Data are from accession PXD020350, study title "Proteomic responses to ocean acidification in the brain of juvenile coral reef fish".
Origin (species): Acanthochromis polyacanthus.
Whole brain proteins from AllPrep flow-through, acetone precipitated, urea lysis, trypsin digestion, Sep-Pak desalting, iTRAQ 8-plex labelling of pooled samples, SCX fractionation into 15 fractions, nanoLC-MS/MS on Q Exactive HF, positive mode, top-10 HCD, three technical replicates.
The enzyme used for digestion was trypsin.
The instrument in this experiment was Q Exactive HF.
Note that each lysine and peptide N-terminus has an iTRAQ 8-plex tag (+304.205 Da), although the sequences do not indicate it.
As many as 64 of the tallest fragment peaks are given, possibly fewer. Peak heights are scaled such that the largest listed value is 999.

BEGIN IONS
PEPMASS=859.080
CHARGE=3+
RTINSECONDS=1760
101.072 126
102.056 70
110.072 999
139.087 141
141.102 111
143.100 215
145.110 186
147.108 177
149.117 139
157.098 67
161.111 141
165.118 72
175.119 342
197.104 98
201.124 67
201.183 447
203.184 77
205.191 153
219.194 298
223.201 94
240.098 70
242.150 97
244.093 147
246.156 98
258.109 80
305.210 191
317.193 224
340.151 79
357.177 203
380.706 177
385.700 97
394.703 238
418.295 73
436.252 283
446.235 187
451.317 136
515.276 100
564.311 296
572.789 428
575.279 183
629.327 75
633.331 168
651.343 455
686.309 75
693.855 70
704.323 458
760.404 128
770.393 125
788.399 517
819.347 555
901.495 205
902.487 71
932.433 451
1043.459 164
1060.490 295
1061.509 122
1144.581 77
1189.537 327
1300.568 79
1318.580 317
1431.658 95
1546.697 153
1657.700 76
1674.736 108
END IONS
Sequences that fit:
1. MQSHIQDLEEQLDEEEAAR (prob. 0.99)
Bond coverage: 18 of 18
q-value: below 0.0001
Observed mass: 2574.218 Da
Residues whose order the peaks leave open: none
Ion assignments: 101.072 immonium Q, 102.056 immonium E, 110.072 immonium H, 175.119 y1, 240.098 EQ-H2O internal, 242.150 IQ internal, 244.093 QD internal, 246.156 y2, 258.109 EQ internal, 305.210 intact tag, 317.193 y3, 357.177 IQD internal, 385.700 b4-H2O^2, 394.703 b4^2, 436.252 b1, 446.235 y4, 515.276 b6^2, 564.311 b2, 572.789 b7^2, 575.279 y5, 629.327 b8^2, 633.331 b3-H2O, 651.343 b3, 686.309 y6-H2O, 693.855 b9^2, 704.323 y6, 760.404 a4, 770.393 b4-H2O, 788.399 b4, 819.347 y7, 901.495 b5, 932.433 y8, 1043.459 y9-NH3, 1060.490 y9, 1144.581 b7, 1189.537 y10, 1300.568 y11-H2O, 1318.580 y11, 1431.658 y12, 1546.697 y13, 1657.700 y14-NH3, 1674.736 y14